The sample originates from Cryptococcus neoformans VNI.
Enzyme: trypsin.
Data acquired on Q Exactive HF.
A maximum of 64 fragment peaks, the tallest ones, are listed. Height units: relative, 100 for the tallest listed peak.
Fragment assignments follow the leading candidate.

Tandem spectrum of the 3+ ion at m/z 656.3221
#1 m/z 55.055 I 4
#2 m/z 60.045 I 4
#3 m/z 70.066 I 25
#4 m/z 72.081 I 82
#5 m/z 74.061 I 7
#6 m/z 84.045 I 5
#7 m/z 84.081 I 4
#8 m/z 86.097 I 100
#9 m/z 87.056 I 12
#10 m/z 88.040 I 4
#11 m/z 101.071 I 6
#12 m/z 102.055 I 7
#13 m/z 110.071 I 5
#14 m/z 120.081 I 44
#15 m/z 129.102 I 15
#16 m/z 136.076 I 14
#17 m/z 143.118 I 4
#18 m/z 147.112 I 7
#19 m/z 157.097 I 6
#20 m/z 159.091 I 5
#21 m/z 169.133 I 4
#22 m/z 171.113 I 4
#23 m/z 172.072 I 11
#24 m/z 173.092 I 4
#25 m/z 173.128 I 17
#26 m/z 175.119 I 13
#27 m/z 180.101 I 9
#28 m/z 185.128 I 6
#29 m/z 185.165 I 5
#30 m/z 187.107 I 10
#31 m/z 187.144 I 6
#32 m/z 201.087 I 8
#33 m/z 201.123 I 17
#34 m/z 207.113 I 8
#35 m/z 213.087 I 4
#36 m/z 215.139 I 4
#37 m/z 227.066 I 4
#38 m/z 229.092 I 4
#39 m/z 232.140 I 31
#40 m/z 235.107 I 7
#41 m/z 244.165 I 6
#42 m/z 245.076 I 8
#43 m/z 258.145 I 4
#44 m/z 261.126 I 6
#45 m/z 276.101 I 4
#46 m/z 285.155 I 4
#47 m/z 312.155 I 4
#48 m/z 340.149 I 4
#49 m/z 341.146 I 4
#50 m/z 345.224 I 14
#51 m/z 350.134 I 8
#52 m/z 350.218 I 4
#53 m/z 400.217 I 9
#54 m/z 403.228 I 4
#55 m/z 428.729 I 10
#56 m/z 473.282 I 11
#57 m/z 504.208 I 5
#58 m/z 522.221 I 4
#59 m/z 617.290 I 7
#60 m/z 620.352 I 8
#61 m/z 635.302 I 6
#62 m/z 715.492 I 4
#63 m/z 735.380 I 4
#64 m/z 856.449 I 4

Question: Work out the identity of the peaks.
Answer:
y1: 175.119
y2: 232.140
y3: 345.224
y4: 473.282
y5: 620.352
y6: 735.380
b2: 235.107
b3: 350.134
b5: 522.221
b6: 635.302
b5-H2O: 504.208
a2: 207.113
VG-CO internal: 129.102
IG-CO internal: 143.118
VG internal: 157.097
IG internal: 171.113
AT internal: 173.092
TI-CO internal: 187.144
TI internal: 215.139
NN internal: 229.092
immonium S: 60.045
immonium V: 72.081
immonium T: 74.061
immonium Q-NH3: 84.045
immonium L/I: 86.097
immonium N: 87.056
immonium D: 88.040
immonium Q: 101.071
immonium F: 120.081

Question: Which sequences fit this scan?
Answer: {"FSDATIVGVNNNDFQIGR": 0.90}

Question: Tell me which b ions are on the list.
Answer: b2, b3, b5 and b6.

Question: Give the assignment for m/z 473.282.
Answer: m/z 473.282 is labelled y4, which refers to the last 4 residues (QIGR), charge 1+.

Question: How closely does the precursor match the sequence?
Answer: m/z calculated: 656.3254. Resulting error: -5.1 ppm.

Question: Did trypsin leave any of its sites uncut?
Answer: Missed cleavages: none.